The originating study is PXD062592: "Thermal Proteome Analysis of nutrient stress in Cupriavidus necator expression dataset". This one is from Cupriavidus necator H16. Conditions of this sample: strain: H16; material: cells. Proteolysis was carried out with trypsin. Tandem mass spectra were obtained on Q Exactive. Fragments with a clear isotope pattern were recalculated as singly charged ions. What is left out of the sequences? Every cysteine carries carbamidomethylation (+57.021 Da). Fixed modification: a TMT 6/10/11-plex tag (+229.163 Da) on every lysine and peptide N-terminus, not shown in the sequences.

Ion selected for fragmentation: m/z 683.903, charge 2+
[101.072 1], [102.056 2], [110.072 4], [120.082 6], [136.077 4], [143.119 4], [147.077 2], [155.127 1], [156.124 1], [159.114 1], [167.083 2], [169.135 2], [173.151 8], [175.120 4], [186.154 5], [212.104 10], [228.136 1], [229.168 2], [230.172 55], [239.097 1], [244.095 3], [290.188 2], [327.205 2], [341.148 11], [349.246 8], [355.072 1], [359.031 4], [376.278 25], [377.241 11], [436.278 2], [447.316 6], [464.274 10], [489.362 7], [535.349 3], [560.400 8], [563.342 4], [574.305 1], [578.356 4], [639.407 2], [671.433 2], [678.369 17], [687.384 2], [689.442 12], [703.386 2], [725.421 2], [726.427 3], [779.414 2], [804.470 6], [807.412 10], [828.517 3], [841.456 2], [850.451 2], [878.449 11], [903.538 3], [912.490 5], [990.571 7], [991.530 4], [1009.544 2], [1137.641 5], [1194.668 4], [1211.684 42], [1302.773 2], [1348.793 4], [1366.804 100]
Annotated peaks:
- y1 +K, 376.278
- y2 +L, 489.362
- y3 +A, 560.400
- y4 +E, 689.442
- y5 +D, 804.470
- y6 +V, 903.538
- y7 +S, 990.571
- b1 +F, 377.241
- b2 +S, 464.274
- b3 +V, 563.342
- b4 +D, 678.369
- b5 +E, 807.412
- b6 +A, 878.449
- b7 +L, 991.530
- y4-H2O, 671.433
- a1, 349.246
- a2, 436.278
- a3, 535.349
- a5, 779.414
- a6, 850.451
- precursor, 1366.804
- imm E, 102.056
- imm F, 120.082
- whole tag, 230.172
Leading candidate: FSVDEALK
Conf.: firm, 99%
Modified residues: only the fixed ones | Chemical formula: C57[13C]8H105N11[15N]2O18 | Monoisotopic mass: 1365.7910 Da | Bonds covered: 7 of 7 | Protein: Succinate--CoA ligase [ADP-forming] subunit beta (sucC, Q0KE75) | Location: 26-33 | Observed mass: 1365.791 Da | Order taken from the database: none